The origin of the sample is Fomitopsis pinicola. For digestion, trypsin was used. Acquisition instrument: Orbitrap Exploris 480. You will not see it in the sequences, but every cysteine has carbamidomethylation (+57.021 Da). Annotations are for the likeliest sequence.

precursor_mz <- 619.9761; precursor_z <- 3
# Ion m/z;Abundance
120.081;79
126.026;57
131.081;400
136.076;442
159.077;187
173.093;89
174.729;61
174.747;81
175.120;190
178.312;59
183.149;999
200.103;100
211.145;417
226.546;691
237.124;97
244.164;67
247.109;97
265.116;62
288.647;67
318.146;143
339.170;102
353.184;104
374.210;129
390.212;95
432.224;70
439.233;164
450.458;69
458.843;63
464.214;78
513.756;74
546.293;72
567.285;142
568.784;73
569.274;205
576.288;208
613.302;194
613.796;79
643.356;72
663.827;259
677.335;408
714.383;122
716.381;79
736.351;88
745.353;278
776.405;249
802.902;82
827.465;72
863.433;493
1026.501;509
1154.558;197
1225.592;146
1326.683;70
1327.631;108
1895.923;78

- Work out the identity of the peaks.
  - 175.120: y1 +R
- 439.233: y3 +YT
- 576.288: y4 +H
- 288.647: y4++
- 677.335: y5 +T
- 339.170: y5++
- 776.405: y6 +V
- 863.433: y7 +S
- 432.224: y7++
- 1026.501: y8 +Y
- 513.756: y8++
- 1154.558: y9 +Q
- 1225.592: y10 +A
- 613.302: y10++
- 663.827: y11++ +T
- 745.353: y12++ +Y
- 567.285: y14+++ +PL
- 159.077: b2 +SA
- 568.784: y9-H2O++
- 569.274: y9-NH3++
- 736.351: y12-H2O++
- 131.081: a2
- 173.093: internal-TA
- 183.149: internal-PL-CO
- 200.103: internal-AQ
- 211.145: internal-PL
- 237.124: internal-YT-CO
- 247.109: internal-YT-H2O
- 265.116: internal-YT
- 374.210: internal-PLY
- 464.214: internal-YTAQ
- 546.293: internal-PLYTA
- 136.076: immonium Y

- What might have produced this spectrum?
  SAPLYTAQYSVTHYTR [99%]